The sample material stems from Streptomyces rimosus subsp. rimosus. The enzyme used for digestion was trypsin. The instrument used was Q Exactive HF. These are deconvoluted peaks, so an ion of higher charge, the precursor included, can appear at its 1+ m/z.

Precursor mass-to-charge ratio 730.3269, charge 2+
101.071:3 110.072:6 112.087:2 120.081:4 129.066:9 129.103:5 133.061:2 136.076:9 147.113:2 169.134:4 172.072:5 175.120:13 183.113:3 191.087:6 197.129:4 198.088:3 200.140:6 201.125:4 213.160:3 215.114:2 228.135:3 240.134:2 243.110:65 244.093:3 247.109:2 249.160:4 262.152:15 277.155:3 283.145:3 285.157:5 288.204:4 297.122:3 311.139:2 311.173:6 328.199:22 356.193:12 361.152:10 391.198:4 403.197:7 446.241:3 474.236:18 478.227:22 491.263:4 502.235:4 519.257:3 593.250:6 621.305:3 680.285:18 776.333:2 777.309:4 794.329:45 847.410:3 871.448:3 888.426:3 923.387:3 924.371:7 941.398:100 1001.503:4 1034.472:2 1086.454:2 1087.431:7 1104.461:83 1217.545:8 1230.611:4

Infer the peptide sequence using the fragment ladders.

From precursor m/z 730.3269 and charge 2+, the neutral mass comes to 1458.639 Da.

y series | from C-terminus | start H2O + H+ (19.018):
y1 175.120: +156.102 = R
y2 262.152: +87.032 = S
y3 391.198: +129.046 = E
y4 478.227: +87.029 = S
y5 593.250: +115.023 = D
y6 680.285: +87.035 = S
y7 794.329: +114.044 = N
y8 941.398: +147.069 = F
y9 1104.461: +163.063 = Y
y10 1217.545: +113.084 = L/I
Intact peptide (MH+) less the final y ion: 242.10 = a gap (could be N + Q, in either order)

Beginning at a proton (1.007), read the b ions from the N-terminus:
b ion 129.066: +128.059 = a gap (could be Q, or A + G, in either order)
b ion 243.110: +114.044 = N
b ion 356.193: +113.083 = L/I
b ion 519.257: +163.064 = Y

So far the sequence reads <gap 128.059>NLYFNSDSESR, with masses in place of the unread parts. Leu and Ile weigh the same, so both are written L.

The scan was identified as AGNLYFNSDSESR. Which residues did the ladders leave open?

128.059 = AG (calculated 128.059)
Its calculated mass is 1458.638 Da, and the precursor gives 1458.639.

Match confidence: high
Fragment matches: 941.398 (y8), 1104.461 (y9), 243.110 (b3), 794.329 (y7), 478.227 (y4), 328.199 (a4), 680.285 (y6), 262.152 (y2), 175.120 (y1), 356.193 (b4), 129.066 (b2), 136.076 (Y immonium), 1217.545 (y10), 924.371 (y8-NH3), 1087.431 (y9-NH3), 200.140 (internal-NL-CO), 593.250 (y5), 172.072 (internal-GN), 285.157 (internal-GNL), 502.235 (b5-NH3), 249.160 (internal-LY-CO), 120.081 (F immonium), 491.263 (a5), 391.198 (y3), 777.309 (y7-NH3), 519.257 (b5), 277.155 (internal-LY), 228.135 (internal-NL), 283.145 (internal-YF-CO), 923.387 (y8-H2O), 101.071 (a2), 215.114 (a3), 311.139 (internal-YF), 1086.454 (y9-H2O), 112.087 (R-NH3 immonium)